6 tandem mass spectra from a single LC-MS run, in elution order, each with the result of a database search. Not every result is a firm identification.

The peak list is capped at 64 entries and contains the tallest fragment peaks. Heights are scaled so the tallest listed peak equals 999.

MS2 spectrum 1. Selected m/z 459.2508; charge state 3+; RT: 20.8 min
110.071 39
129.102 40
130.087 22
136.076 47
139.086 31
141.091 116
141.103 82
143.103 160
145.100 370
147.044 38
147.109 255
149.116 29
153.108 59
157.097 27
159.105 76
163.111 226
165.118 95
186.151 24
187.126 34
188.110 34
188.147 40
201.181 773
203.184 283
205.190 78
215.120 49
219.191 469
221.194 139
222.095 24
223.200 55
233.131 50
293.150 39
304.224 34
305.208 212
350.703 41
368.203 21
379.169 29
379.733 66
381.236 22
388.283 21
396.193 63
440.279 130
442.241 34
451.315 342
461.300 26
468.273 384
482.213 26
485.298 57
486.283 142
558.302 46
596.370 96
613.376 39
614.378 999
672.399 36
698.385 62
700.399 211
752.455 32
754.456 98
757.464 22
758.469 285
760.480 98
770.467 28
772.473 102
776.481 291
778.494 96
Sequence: not identified

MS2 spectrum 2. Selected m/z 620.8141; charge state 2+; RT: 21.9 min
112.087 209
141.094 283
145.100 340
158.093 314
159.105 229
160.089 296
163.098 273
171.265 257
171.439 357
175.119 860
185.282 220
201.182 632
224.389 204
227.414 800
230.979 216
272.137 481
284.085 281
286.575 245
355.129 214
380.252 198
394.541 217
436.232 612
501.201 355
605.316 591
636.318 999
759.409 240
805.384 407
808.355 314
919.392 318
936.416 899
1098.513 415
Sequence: (itraq8)-QGDAEFNR - about even, 55%
Peak labels: 636.32 (y5+); 175.12 (y1+); 436.23 (y3+); 605.32 (b3+); 272.14 (y2-NH3+); 805.38 (b5+); 158.09 (y1-NH3+); 808.36 (y7+); 112.09 (imm R-NH3)

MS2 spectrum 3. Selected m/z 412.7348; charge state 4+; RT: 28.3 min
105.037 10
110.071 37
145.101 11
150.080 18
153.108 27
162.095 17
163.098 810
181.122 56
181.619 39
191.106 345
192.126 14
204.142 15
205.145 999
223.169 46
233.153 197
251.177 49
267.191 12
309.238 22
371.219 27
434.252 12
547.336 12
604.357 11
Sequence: no confident match

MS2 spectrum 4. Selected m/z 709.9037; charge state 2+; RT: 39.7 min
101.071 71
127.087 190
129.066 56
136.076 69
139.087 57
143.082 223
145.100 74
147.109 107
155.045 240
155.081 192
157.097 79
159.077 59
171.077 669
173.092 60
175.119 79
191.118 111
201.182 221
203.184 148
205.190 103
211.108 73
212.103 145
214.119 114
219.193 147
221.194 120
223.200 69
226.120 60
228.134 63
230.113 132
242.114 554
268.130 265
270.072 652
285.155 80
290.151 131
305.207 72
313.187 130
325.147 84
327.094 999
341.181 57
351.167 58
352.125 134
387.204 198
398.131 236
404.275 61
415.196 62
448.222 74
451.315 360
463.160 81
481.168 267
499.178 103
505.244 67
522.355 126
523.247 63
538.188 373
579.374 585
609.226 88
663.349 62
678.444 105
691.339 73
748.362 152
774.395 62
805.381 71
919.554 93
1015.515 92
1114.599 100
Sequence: none found

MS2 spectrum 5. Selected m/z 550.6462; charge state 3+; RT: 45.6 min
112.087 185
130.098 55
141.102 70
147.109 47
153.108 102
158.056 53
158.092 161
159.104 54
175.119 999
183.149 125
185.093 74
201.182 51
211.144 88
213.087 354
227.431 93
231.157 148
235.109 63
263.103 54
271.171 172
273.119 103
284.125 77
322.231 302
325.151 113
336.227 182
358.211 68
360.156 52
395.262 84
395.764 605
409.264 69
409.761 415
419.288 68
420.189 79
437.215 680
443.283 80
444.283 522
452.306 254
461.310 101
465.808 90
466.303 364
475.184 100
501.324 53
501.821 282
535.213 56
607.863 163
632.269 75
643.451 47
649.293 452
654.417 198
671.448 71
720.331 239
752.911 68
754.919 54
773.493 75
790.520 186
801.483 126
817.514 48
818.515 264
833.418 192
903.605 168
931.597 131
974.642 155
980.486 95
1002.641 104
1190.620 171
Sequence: no peptide assigned

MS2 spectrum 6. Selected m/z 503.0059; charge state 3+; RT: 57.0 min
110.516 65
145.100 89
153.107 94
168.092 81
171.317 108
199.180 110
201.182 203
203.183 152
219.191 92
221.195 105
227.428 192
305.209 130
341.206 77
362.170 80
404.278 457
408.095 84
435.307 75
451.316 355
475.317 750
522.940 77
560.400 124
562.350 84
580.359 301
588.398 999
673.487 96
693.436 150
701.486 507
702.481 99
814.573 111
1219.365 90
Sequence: (itraq8)-VALLLLEK(itraq8) - highly likely, 95%
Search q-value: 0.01
Peak labels: 588.40 (b3+); 475.32 (b2+); 701.49 (b4+); 404.28 (b1+); 451.32 (y1+); 580.36 (y2+); 693.44 (y3+); 305.21 (tag ion); 560.40 (a3+); 814.57 (b5+); 673.49 (a4+); 562.35 (y2-H2O+)

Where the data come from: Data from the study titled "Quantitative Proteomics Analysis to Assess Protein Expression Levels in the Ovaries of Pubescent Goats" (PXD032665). Taxonomy: Capra hircus. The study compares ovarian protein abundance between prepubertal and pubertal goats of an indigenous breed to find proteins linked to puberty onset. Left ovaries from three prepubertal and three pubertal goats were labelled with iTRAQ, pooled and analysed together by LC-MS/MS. Experimental condition: strain: Anhui white goat; material: ovary; itraq mix: prepubertal and pubertal ovaries. Proteins were proteolysed with trypsin. Spectra were acquired on Q Exactive HF.